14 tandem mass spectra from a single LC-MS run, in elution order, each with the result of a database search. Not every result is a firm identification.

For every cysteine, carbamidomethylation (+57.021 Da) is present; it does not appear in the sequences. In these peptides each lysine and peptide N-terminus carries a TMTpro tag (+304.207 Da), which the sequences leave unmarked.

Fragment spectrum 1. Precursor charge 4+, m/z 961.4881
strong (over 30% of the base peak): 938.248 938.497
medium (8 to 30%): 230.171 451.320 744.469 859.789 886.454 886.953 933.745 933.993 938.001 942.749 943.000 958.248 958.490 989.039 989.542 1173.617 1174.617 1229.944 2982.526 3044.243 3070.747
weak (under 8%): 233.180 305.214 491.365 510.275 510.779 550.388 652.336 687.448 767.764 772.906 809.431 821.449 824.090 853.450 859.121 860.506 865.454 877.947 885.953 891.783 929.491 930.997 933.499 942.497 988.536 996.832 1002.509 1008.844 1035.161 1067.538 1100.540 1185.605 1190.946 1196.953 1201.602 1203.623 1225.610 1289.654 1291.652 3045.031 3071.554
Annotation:
| m/z | ion |
|---|---|
| 451.320 | y1 |
| 550.388 | y2 |
| 687.448 | y3 |
| 744.469 | y4 |
| 988.536 | y6 |
| 824.090 | y18^3 |
| 510.275 | b7^2 |
| 1173.617 | b9 |
| 1002.509 | b7-NH3 |
| 885.953 | b16-H3PO4^2 |
| 305.214 | whole tag |
Interpretation: GEATAERPGEAAVAS[Phospho]SPSKANGQEN[Deamidated]GHVK, probability 85%
Modified residues: phosphorylation on S15 and deamidation on N25; Calculated monoisotopic mass: 3841.9418 Da; Precursor error: -4.8 ppm; Protein match: Myristoylated alanine-rich C-kinase substrate (Marcks, P26645); Residues: 12-40; Taxon: Mus musculus; Neutral mass: 3841.923 Da

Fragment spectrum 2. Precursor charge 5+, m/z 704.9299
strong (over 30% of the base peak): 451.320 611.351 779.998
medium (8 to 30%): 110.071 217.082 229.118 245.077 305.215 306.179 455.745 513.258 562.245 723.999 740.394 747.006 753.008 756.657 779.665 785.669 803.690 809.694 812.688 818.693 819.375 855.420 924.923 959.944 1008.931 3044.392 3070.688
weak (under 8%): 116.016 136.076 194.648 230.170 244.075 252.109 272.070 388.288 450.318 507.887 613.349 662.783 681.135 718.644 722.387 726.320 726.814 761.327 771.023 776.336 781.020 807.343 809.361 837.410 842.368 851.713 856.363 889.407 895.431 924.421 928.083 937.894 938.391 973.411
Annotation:
| m/z | ion |
|---|---|
| 451.320 | y1 |
| 611.351 | y2 |
| 306.179 | y2^2 |
| 740.394 | y3 |
| 855.420 | y4 |
| 662.783 | b8^2 |
| 726.814 | b9^2 |
| 856.363 | b11^2 |
| 937.894 | b12^2 |
| 973.411 | b13^2 |
| 1008.931 | b14^2 |
| 718.644 | b15^3 |
| 756.657 | b16^3 |
| 785.669 | b17^3 |
| 818.693 | b18^3 |
| 851.713 | b19^3 |
| 889.407 | b20^3 |
| 722.387 | y3-H2O |
| 837.410 | y4-H2O |
| 455.745 | b5-H2O^2 |
| 513.258 | b6-NH3^2 |
| 924.421 | b13-H3PO4^2 |
| 959.944 | b14-H3PO4^2 |
| 217.082 | internal-ES |
| 229.118 | internal-ID |
| 245.077 | internal-DE |
| 252.109 | internal-HN |
| 110.071 | immonium H |
| 136.076 | immonium Y |
| 305.215 | whole tag |
| 924.923 | b13-H3PO4^2 iso1 |
| 938.391 | b12^2 iso1 |
Interpretation: NHRESNS[Phospho]N[Deamidated]QCVYAAHNSVVIDECK, probability 30%; N[Deamidated]HRESNS[Phospho]NQCVYAAHNSVVIDECK, probability 30%; NHRESN[Deamidated]S[Phospho]NQCVYAAHNSVVIDECK, probability 25%
Neutral mass: 3519.613 Da

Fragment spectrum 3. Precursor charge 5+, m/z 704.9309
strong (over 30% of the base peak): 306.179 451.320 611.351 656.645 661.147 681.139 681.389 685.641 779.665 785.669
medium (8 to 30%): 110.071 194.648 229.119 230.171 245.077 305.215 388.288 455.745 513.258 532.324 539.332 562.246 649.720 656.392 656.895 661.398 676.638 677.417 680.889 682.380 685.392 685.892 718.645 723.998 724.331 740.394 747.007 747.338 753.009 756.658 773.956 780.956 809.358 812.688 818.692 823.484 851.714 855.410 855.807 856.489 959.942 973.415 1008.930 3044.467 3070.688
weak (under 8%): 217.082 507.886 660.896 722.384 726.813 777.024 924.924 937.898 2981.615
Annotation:
| m/z | ion |
|---|---|
| 451.320 | y1 |
| 611.351 | y2 |
| 306.179 | y2^2 |
| 740.394 | y3 |
| 722.384 | y3-H2O |
| 455.745 | b5-H3PO4^2 |
| 110.071 | immonium H |
| 305.215 | whole tag |
Interpretation: NHRES[Phospho]NSNQCVYAAHNSVVIDECK as its M+1 isotope, probability 50%
Neutral mass: 3519.618 Da (M+1 peak)

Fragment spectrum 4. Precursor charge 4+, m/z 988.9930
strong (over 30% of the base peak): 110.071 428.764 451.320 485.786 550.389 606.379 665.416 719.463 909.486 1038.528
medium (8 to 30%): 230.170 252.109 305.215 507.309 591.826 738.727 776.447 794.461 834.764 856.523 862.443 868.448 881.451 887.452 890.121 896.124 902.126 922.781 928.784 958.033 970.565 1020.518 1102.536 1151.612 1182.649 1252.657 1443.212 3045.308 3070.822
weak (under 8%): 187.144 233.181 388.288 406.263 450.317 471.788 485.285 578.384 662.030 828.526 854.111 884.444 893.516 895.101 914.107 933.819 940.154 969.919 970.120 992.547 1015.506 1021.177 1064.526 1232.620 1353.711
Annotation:
| m/z | ion |
|---|---|
| 451.320 | y1 |
| 550.389 | y2 |
| 665.416 | y3 |
| 794.461 | y4 |
| 909.486 | y5 |
| 1038.528 | y6 |
| 1151.612 | y7 |
| 1252.657 | y8 |
| 406.263 | b1 |
| 507.309 | b2 |
| 606.379 | b3 |
| 719.463 | b4 |
| 856.523 | b5 |
| 428.764 | b5^2 |
| 970.565 | b6 |
| 485.786 | b6^2 |
| 1182.649 | b8 |
| 591.826 | b8^2 |
| 1353.711 | b10 |
| 893.516 | b11^2 |
| 958.033 | b12^2 |
| 776.447 | y4-H2O |
| 1020.518 | y6-H2O |
| 1443.212 | y21-H3PO4^2 |
| 992.547 | b13-H3PO4^2 |
| 578.384 | a3 |
| 828.526 | a5 |
| 252.109 | internal-HN |
| 110.071 | immonium H |
| 305.215 | whole tag |
Interpretation: TTVIHNPDGNKES[Phospho]TESSNTTIEDEDVK, probability 55%; TTVIHNPDGNKESTES[Phospho]SNTTIEDEDVK, probability 15%; TTVIHNPDGNKESTESS[Phospho]NTTIEDEDVK, probability 15%; TTVIHNPDGNKEST[Phospho]ESSNTTIEDEDVK, probability 10%
The site of the modification is ambiguous.
Neutral mass: 3951.943 Da

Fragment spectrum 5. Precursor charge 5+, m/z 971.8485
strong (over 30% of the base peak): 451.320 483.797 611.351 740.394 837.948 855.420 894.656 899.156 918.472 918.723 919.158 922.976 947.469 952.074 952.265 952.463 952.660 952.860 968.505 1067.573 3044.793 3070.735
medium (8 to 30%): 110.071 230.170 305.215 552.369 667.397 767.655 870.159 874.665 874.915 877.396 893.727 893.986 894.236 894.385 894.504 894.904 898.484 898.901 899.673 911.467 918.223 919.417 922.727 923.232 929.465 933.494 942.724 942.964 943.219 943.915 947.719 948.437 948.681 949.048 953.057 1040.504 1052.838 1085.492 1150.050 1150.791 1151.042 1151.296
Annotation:
| m/z | ion |
|---|---|
| 451.320 | y1 |
| 611.351 | y2 |
| 740.394 | y3 |
| 855.420 | y4 |
| 968.505 | y5 |
| 1067.573 | y6 |
| 110.071 | immonium H |
| 305.215 | whole tag |
Interpretation: T[Phospho]QS[Phospho]IYDDKNHRESNSNQCVYAAHNSVVIDECK as its M+1 isotope, probability 15%; TQ[Deamidated]SIYDDKNHRES[Phospho]NS[Phospho]NQCVYAAHNSVVIDECK, probability 10%; T[Phospho]QSIY[Phospho]DDKNHRESNSNQCVYAAHNSVVIDECK as its M+1 isotope, probability 5%
Neutral mass: 4854.206 Da (M+1 peak)

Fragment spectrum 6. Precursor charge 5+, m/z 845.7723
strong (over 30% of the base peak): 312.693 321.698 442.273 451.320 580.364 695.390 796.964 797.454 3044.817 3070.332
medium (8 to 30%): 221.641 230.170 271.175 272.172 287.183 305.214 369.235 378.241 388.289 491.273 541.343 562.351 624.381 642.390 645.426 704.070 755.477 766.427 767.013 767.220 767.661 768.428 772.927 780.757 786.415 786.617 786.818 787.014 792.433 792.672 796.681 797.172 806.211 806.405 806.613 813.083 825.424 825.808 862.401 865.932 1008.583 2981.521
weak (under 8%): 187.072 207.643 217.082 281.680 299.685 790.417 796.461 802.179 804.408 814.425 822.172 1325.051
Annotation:
| m/z | ion |
|---|---|
| 451.320 | y1 |
| 580.364 | y2 |
| 695.390 | y3 |
| 766.427 | y4 |
| 442.273 | b1 |
| 221.641 | b1^2 |
| 541.343 | b2 |
| 271.175 | b2^2 |
| 642.390 | b3 |
| 321.698 | b3^2 |
| 755.477 | b4 |
| 378.241 | b4^2 |
| 562.351 | y2-H2O |
| 281.680 | y2-H2O^2 |
| 624.381 | b3-H2O |
| 312.693 | b3-H2O^2 |
| 369.235 | b4-H2O^2 |
| 1008.583 | b7-H3PO4 |
| 862.401 | b12-H3PO4^2 |
| 187.072 | internal-DA |
| 305.214 | whole tag |
Interpretation: HVTLPSS[Phospho]PRS[Phospho]NT[Phospho]PMGDKDDDDDDDADEK, probability 65%; HVTLPS[Phospho]SPRS[Phospho]NT[Phospho]PMGDKDDDDDDDADEK, probability 15%; HVTLPS[Phospho]S[Phospho]PRSNT[Phospho]PMGDKDDDDDDDADEK, probability 5%
The site of the modification is ambiguous.
Protein match: E3 ubiquitin-protein ligase UBR4 (Ubr4, A2AN08); Residues: 2710-2737; Taxon: Mus musculus; Neutral mass: 4223.825 Da

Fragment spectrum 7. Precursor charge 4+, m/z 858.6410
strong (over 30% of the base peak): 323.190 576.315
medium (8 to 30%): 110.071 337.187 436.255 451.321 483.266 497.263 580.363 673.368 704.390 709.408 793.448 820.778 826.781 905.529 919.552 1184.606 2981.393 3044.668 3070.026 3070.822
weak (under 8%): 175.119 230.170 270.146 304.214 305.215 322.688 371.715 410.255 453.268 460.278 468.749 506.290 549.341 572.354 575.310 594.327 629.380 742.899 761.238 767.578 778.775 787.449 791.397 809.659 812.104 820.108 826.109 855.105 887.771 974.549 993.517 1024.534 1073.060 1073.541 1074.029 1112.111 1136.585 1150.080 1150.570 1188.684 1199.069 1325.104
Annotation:
| m/z | ion |
|---|---|
| 451.321 | y1 |
| 580.363 | y2 |
| 709.408 | y3 |
| 905.529 | y5 |
| 453.268 | y5^2 |
| 791.397 | y10^2 |
| 1150.570 | y18^2 |
| 436.255 | b1 |
| 974.549 | y6-H3PO4 |
| 1024.534 | y16-H3PO4^2 |
| 1073.060 | y17-H3PO4^2 |
| 576.315 | b3-H3PO4 |
| 673.368 | b4-H3PO4 |
| 110.071 | immonium H |
| 305.215 | whole tag |
Interpretation: MAS[Phospho]PPPS[Phospho]GPPSAAHTPFHQS[Phospho]PVEEK, probability 85%
Modified residues: phosphorylation on S3, phosphorylation on S7 and phosphorylation on S20; Calculated monoisotopic mass: 3430.5357 Da; Precursor error: -0.2 ppm; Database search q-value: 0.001; Protein match: Microtubule-associated protein 1A (Map1a, Q9QYR6); Residues: 989-1013; Taxon: Mus musculus; Neutral mass: 3430.535 Da

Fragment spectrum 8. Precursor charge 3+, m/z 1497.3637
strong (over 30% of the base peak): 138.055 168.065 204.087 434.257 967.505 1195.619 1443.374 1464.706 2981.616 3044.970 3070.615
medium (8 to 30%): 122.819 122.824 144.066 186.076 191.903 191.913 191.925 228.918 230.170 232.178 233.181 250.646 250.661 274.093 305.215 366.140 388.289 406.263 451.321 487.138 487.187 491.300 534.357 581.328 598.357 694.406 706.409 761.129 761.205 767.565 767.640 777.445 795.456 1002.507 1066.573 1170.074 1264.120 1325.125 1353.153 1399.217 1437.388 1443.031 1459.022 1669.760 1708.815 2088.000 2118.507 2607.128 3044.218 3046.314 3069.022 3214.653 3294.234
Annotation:
| m/z | ion |
|---|---|
| 451.321 | y1 |
| 598.357 | y2 |
| 1002.507 | y12^2 |
| 434.257 | b1 |
| 581.328 | b2 |
| 694.406 | b3 |
| 795.456 | b4 |
| 967.505 | b6 |
| 1066.573 | b7 |
| 1195.619 | b8 |
| 1708.815 | b13 |
| 534.357 | y2-CH4SO |
| 706.409 | y4-CH4SO |
| 1170.074 | y15-H2O^2 |
| 777.445 | b4-H2O |
| 406.263 | a1 |
| 305.215 | whole tag |
Interpretation: EFITGDVEPTDAES[Phospho]AWHSEN[Deamidated]EEEDKLAGDM[Oxidation]K as its M+1 isotope, probability 40%; EFITGDVEPTDAESAWHS[Phospho]ENEEEDKLAGDM[Oxidation]K as its M+2 isotope, probability 25%; EFITGDVEPTDAES[Phospho]AWHSENEEEDKLAGDM[Oxidation]K as its M+2 isotope, probability 15%
Protein match: Nucleosome assembly protein 1-like 4 (Nap1l4, Q78ZA7); Residues: 108-138; Taxon: Mus musculus; Neutral mass: 4489.069 Da (M+1 peak)

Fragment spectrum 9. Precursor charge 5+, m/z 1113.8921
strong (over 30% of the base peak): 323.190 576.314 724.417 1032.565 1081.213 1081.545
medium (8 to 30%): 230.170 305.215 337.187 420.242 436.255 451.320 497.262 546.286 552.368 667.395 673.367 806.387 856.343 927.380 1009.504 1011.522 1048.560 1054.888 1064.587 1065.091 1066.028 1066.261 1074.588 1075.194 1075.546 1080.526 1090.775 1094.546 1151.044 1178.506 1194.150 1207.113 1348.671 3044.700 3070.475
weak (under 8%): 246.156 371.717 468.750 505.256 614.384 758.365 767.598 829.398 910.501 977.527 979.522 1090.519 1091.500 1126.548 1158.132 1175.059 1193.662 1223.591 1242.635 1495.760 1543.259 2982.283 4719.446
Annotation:
| m/z | ion |
|---|---|
| 451.320 | y1 |
| 552.368 | y2 |
| 667.395 | y3 |
| 724.417 | y4 |
| 910.501 | y5 |
| 436.255 | b1 |
| 979.522 | y6-H3PO4 |
| 1094.546 | y7-H3PO4 |
| 1223.591 | y8-H3PO4 |
| 576.314 | b3-H3PO4 |
| 673.367 | b4-H3PO4 |
| 1011.522 | b8-H3PO4 |
| 1091.500 | b8-H2O |
| 305.215 | whole tag |
Interpretation: MAS[Phospho]PPPSGPPSAAHT[Phospho]PFHQS[Phospho]PVEEKSEPQDFQEDS[Phospho]WGDTK, probability 25%; MAS[Phospho]PPPSGPPSAAHTPFHQS[Phospho]PVEEKS[Phospho]EPQDFQEDS[Phospho]WGDTK, probability 20%; MAS[Phospho]PPPSGPPSAAHT[Phospho]PFHQSPVEEKS[Phospho]EPQDFQEDS[Phospho]WGDTK, probability 15%; MAS[Phospho]PPPSGPPS[Phospho]AAHTPFHQS[Phospho]PVEEKSEPQDFQEDS[Phospho]WGDTK, probability 10%
The site of the modification is ambiguous.
Neutral mass: 5564.424 Da

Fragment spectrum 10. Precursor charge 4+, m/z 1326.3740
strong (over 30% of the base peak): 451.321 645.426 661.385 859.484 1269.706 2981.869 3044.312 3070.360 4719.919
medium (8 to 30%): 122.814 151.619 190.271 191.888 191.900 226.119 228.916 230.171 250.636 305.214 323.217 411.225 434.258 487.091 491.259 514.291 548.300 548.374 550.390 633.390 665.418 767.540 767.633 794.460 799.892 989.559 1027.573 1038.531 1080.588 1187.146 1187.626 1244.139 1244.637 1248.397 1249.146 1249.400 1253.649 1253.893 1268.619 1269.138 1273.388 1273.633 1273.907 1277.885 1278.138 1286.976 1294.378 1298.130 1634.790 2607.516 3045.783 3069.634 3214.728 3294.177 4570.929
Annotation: none
Interpretation: no confident match
Neutral mass: 5301.467 Da

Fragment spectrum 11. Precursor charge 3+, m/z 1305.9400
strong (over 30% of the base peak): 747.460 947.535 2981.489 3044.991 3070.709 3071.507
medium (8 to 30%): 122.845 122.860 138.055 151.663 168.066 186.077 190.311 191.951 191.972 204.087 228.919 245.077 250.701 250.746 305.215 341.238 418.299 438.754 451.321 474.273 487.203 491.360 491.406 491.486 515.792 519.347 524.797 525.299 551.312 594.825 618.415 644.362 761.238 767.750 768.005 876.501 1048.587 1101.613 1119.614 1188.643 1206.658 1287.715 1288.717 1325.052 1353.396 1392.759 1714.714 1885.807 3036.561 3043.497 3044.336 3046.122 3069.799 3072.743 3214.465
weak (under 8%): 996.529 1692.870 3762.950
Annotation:
| m/z | ion |
|---|---|
| 418.299 | b1 |
| 519.347 | b2 |
| 618.415 | b3 |
| 747.460 | b4 |
| 876.501 | b5 |
| 947.535 | b6 |
| 1048.587 | b7 |
| 1119.614 | b8 |
| 1206.658 | b9 |
| 1392.759 | b11 |
| 1692.870 | b15 |
| 245.077 | y2-H2O |
| 1101.613 | b8-H2O |
| 1188.643 | b9-H2O |
| 1287.715 | b10-H2O |
| 305.215 | whole tag |
| 1288.717 | b10-H2O iso1 |
Interpretation: LTVEEATASVSEGGGLQGISMKDS[Phospho]DEEDEED, probability 45%; LTVEEATASVSEGGGLQGIS[Phospho]MKDSDEEDEED, probability 40%
The site of the modification is ambiguous.
Protein match: Calcium-dependent secretion activator 1 (Cadps, Q80TJ1); Residues: 1324-1354; Taxon: Mus musculus; Neutral mass: 3914.798 Da

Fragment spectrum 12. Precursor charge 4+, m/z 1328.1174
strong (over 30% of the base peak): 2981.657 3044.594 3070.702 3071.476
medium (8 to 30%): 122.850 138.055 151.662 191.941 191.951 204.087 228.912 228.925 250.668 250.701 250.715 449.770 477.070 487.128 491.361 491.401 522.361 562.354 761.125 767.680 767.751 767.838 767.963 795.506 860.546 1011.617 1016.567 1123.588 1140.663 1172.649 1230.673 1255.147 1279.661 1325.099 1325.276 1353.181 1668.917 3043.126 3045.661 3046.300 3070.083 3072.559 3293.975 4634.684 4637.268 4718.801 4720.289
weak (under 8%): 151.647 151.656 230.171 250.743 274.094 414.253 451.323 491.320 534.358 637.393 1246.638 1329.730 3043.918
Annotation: none
Interpretation: no confident match
Neutral mass: 5308.440 Da

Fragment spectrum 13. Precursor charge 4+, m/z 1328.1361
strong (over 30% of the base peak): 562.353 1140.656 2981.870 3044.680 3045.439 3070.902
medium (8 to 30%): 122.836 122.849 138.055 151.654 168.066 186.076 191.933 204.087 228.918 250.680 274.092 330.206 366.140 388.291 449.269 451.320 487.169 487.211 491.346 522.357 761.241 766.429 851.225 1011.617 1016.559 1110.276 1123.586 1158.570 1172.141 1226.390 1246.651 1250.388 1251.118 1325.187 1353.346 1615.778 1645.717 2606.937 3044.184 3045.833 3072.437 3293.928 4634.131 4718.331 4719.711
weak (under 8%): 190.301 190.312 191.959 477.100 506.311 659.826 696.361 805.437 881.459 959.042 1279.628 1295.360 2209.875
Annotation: none
Interpretation: unidentified
Neutral mass: 5308.515 Da

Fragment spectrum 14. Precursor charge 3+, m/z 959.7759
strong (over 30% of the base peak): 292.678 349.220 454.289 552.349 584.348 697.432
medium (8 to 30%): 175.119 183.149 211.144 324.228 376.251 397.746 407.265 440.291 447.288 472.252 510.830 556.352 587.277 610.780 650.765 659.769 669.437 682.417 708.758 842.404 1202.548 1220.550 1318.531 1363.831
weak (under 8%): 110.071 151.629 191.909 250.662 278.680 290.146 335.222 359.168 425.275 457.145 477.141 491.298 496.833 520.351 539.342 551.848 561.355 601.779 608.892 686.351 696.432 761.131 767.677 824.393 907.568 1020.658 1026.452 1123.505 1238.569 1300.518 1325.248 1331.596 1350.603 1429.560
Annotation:
| m/z | ion |
|---|---|
| 175.119 | y1 |
| 290.146 | y2 |
| 457.145 | y3 |
| 376.251 | b1 |
| 447.288 | b2 |
| 584.348 | b3 |
| 292.678 | b3^2 |
| 697.432 | b4 |
| 349.220 | b4^2 |
| 397.746 | b5^2 |
| 907.568 | b6 |
| 454.289 | b6^2 |
| 1020.658 | b7 |
| 510.830 | b7^2 |
| 561.355 | b8^2 |
| 1363.831 | b10 |
| 682.417 | b10^2 |
| 359.168 | y3-H3PO4 |
| 472.252 | y4-H3PO4 |
| 587.277 | y5-H3PO4 |
| 686.351 | y6-H3PO4 |
| 708.758 | y12-H3PO4^2 |
| 1202.548 | y21-H3PO4^2 |
| 552.349 | b8-H2O^2 |
| 608.892 | b9-H2O^2 |
| 556.352 | a3 |
| 669.437 | a4 |
| 183.149 | internal-LP-CO |
| 211.144 | internal-LP |
| 324.228 | internal-LPL |
| 425.275 | internal-PLLT |
| 110.071 | immonium H |
Interpretation: AAHLPLLTIEPPSDS[Phospho]S[Phospho]VDLS[Phospho]DR, probability 50%; AAHLPLLTIEPPS[Phospho]DSS[Phospho]VDLS[Phospho]DR, probability 25%; AAHLPLLTIEPPS[Phospho]DS[Phospho]SVDLS[Phospho]DR, probability 20%
The site of the modification is ambiguous.
Protein match: IQ motif and SEC7 domain-containing protein 2 (Iqsec2, Q5DU25); Residues: 578-599; Taxon: Mus musculus; Neutral mass: 2876.306 Da

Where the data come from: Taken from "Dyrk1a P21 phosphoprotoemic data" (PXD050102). Species: Mus musculus. Digestion protease: trypsin. Data were collected with HCD fragmentation on Orbitrap Fusion.